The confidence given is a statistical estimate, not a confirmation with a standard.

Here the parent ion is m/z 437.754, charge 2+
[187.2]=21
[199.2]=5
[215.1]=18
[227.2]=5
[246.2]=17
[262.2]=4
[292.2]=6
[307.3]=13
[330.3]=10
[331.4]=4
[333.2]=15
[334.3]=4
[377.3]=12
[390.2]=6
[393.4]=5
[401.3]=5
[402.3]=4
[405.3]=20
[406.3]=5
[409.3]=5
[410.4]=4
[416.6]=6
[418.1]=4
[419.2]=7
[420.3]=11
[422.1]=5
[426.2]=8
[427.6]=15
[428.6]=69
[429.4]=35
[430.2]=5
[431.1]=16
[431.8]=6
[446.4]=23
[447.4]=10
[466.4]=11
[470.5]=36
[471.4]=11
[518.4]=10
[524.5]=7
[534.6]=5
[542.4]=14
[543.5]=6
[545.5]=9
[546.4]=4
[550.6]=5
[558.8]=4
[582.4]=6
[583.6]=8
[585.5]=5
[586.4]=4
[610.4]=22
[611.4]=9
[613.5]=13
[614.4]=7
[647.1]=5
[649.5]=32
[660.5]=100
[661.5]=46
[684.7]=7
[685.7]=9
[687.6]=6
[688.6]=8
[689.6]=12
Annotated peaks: [(262.2, "y2"), (333.2, "y3"), (446.4, "y4"), (545.5, "y5"), (660.5, "y6"), (215.1, "b2"), (330.3, "b3"), (542.4, "b5"), (613.5, "b6"), (524.5, "b5-H2O"), (187.2, "a2"), (428.6, "precursor-H2O(2+)"), (543.5, "b5 M+1"), (546.4, "y5 M+1"), (661.5, "y6 M+1")]
Putative peptide: TLDVLASR, probability 0.99
Elemental formula: C37H67N11O13
Calculated monoisotopic mass: 873.4920 Da
Neutral mass: 873.493 Da

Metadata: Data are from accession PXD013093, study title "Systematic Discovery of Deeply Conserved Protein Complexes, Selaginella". Taxon: Selaginella moellendorffii. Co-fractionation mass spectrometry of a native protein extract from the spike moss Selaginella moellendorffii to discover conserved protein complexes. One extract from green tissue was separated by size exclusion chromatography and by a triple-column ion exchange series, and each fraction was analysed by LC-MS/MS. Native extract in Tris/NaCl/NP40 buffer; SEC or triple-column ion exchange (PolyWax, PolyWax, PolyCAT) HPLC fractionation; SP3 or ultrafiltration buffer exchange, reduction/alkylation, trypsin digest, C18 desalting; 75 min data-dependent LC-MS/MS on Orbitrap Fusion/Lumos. Recorded for this sample: run type: fraction series; material: green tissue; extract: native protein extract, size exclusion chromatography; fraction: SEC fraction 06. The peptides come from proteins digested with trypsin. Instrument for these spectra: Orbitrap Fusion Lumos. Fragments were measured at unit resolution, so match them within 0.5 m/z.